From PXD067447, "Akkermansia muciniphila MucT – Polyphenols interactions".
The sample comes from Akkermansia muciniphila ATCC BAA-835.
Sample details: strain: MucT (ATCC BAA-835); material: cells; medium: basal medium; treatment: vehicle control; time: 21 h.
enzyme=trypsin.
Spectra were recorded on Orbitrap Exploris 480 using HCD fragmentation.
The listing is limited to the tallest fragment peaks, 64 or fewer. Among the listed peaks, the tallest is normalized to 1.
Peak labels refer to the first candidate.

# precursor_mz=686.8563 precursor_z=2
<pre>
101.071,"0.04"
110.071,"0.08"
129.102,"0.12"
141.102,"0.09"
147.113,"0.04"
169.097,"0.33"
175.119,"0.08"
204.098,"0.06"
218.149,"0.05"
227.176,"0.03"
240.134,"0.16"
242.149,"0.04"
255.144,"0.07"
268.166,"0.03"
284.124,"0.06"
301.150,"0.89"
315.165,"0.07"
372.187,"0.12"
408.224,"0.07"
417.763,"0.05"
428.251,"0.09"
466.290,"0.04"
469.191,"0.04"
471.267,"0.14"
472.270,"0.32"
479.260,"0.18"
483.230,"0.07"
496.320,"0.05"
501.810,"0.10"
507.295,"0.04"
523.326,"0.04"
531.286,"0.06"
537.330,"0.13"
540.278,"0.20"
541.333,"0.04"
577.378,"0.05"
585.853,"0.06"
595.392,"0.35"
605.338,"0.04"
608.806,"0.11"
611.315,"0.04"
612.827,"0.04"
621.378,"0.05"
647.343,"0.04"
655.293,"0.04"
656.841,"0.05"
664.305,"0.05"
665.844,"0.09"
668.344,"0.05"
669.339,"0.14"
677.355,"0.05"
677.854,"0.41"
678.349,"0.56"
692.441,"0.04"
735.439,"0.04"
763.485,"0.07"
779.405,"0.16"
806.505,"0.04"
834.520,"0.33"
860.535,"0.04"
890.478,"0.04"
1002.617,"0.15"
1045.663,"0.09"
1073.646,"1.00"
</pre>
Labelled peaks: 175.119 (y1 +R) | 605.338 (y5) | 890.478 (y7 +RE) | 483.230 (b4) | 677.854 (prec-H2O²⁺) | 678.349 (prec-NH3²⁺)
First choice: NRPDREPSVFR
Confidence: more likely than not
Observed mass: 1371.698 Da
Probable second peptide in the scan: KKAPAVPAAPAAPAN, 2+, precursor 687.40. Ions: 204.098 (y2) | 301.150 (y3) | 372.187 (y4) | 540.278 (y6) | 595.392 (b6) | 611.315 (y7) | 692.441 (b7) | 763.485 (b8) | 779.405 (y9) | 834.520 (b9) | 1073.646 (b12)